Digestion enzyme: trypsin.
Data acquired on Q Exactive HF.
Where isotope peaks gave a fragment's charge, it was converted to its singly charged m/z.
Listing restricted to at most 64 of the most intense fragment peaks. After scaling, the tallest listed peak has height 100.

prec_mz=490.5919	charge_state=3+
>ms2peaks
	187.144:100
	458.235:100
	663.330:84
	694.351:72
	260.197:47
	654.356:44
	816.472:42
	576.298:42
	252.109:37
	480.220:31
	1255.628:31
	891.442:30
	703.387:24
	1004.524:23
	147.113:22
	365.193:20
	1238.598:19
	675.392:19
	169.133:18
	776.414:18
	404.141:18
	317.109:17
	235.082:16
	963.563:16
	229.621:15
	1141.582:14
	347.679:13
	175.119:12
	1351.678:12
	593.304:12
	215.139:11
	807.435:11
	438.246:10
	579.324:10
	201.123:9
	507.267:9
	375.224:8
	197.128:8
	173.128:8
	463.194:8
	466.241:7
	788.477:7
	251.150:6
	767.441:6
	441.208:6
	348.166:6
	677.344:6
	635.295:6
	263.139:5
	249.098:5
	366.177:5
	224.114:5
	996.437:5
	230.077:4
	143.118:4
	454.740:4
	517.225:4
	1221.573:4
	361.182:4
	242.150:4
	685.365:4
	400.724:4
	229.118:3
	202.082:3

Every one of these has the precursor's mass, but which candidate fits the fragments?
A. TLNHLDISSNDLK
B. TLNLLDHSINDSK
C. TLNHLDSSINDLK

Option: A; peptide: TLNHLDISSNDLK. Compare the matched b and y ions: 16 for A, 7 for B and 13 for C.

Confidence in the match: almost certain, 99%
Peak identities: 147.113 y1+, 260.197 y2+, 375.224 y3+, 576.298 y5+, 663.330 y6+, 776.414 y7+, 891.442 y8+, 1004.524 y9+, 1141.582 y10+, 1255.628 y11+, 215.139 b2+, 466.241 b4+, 579.324 b5+, 694.351 b6+, 347.679 b6++, 807.435 b7+, 1238.598 y11-NH3+, 1351.678 y12-NH3+, 197.128 b2-H2O+, 187.144 a2+, 438.246 a4+, 173.128 int(IS-CO), 201.123 int(IS), 202.082 int(SN), 224.114 int(NH-CO), 229.118 int(LD), 230.077 int(ND), 251.150 int(HL), 252.109 int(NH), 317.109 int(SND), 365.193 int(LNH), 366.177 int(HLD), 404.141 int(SSND), 480.220 int(NHLD)